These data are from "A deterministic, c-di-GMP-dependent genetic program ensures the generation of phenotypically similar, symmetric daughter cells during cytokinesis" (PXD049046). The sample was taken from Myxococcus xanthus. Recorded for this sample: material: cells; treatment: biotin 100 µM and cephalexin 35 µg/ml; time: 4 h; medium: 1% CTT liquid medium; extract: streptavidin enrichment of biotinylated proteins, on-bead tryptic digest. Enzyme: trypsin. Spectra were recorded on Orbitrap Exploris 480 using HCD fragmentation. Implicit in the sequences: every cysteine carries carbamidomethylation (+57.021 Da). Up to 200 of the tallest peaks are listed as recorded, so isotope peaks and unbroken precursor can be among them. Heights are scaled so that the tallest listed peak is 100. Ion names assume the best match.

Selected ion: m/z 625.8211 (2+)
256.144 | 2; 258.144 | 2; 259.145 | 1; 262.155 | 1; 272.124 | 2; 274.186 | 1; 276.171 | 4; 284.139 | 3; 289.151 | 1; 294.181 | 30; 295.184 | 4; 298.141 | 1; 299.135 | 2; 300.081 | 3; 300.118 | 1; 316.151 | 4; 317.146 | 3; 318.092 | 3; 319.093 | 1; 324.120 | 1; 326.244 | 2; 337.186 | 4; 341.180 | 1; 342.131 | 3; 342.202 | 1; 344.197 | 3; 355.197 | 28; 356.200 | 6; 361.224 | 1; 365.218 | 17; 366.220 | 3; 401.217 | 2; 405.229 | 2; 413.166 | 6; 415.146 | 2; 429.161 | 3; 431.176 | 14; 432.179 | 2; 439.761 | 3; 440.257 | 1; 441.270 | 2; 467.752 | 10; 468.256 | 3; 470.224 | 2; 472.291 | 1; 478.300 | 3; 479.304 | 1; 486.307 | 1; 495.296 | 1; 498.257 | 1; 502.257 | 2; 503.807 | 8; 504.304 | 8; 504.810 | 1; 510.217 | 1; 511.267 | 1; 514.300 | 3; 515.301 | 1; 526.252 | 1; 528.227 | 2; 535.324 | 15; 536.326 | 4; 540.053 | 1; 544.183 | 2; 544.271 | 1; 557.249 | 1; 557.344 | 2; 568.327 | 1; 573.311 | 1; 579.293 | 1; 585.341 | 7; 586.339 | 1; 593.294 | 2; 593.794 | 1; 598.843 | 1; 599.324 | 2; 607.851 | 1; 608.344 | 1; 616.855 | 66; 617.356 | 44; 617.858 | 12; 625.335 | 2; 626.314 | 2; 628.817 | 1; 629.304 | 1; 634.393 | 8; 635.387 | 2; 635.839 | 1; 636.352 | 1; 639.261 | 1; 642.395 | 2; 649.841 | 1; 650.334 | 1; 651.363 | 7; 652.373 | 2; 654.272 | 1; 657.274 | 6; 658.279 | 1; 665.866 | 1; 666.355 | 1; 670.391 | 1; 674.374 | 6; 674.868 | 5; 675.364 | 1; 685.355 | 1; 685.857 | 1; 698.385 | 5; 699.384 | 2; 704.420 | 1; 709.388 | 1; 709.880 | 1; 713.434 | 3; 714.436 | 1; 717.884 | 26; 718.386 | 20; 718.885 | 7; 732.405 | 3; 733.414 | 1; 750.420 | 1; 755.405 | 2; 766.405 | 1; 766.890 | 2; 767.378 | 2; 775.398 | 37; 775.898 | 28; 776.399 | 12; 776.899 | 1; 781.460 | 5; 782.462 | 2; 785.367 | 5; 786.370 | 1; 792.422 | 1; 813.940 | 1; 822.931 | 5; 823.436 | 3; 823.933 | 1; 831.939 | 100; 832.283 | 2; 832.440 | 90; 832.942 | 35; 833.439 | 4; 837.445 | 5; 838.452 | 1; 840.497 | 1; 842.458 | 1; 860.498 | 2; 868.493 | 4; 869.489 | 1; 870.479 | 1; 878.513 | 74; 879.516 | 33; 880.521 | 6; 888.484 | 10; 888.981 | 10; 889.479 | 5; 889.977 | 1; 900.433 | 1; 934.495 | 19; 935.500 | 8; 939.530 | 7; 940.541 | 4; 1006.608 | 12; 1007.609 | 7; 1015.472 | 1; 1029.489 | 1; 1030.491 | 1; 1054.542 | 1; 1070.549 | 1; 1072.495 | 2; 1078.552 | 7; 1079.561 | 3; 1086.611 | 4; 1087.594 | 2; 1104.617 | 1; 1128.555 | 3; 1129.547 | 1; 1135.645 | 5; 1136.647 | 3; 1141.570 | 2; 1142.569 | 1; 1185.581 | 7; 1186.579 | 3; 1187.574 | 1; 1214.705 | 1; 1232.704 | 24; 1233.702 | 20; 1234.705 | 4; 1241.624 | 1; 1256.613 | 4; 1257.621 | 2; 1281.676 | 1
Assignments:
y2	274.186
y3	405.229
y5	651.363
y6	837.445
y7	934.495
y7^2	467.752
y8^2	511.267
y9	1078.552
b4	317.146
y8-H2O^2	502.257
b4-H2O	299.135
a4	289.151
y7^2 iso1	468.256
y6 iso1	838.452
y7 iso1	935.500
y9 iso1	1079.561
Proposed peptide: ATGSPWFVMVR
Estimated probability: 0.90
PTMs: none; Molecular formula: C58H87N15O14S; Calculated monoisotopic mass: 1249.6278 Da; Matched intensity: 6%; Bonds covered: 7 of 10; Observed mass: 1249.628 Da
Likely interfering peptide: VILDSDPEKPFVGLAFK (3+), giving y2 294.181, b3 326.244, y3 365.218, b4 441.270, y4 478.300, y5 535.324, y6 634.393, y7 781.460, y8 878.513, y9 1006.608, y10 1135.645, y11 1232.704